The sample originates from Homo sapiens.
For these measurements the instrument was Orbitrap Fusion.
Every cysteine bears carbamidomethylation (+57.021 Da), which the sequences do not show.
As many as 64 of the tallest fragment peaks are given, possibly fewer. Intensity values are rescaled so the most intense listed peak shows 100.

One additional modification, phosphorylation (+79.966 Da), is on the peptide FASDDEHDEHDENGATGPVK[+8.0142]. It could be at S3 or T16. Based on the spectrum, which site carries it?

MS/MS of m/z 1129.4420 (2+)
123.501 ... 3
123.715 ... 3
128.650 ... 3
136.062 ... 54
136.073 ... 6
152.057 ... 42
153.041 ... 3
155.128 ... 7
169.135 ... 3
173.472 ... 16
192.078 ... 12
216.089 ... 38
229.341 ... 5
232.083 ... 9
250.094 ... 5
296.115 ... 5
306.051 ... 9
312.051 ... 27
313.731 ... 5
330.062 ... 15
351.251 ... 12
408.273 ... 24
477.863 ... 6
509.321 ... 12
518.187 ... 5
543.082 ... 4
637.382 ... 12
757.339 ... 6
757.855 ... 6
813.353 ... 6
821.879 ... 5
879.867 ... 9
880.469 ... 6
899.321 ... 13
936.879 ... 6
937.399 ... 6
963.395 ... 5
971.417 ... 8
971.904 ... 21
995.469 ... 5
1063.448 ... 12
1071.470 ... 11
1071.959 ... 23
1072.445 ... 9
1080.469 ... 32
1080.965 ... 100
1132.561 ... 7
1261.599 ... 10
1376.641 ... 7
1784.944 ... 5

The residue carrying it is S3: FAS[+79.9663]DDEHDEHDENGATGPVK[+8.0142]. The observation of y5 at 509.321, y7 at 637.382 and y12 at 1261.599 is consistent with S3 and inconsistent with T16.

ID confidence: secure, 99%
Matched peaks: 155.128 -> y1 | 351.251 -> y3 | 408.273 -> y4 | 509.321 -> y5 | 518.187 -> b5-H3PO4 | 637.382 -> y7 | 757.339 -> y14++ | 813.353 -> y15-NH3++ | 821.879 -> y15++ | 880.469 -> y9 | 899.321 -> b8-H3PO4 | 936.879 -> y17++ | 971.417 -> y18-H3PO4++ | 1080.469 -> parent-H3PO4++ | 1132.561 -> y11 | 1261.599 -> y12 | 1376.641 -> y13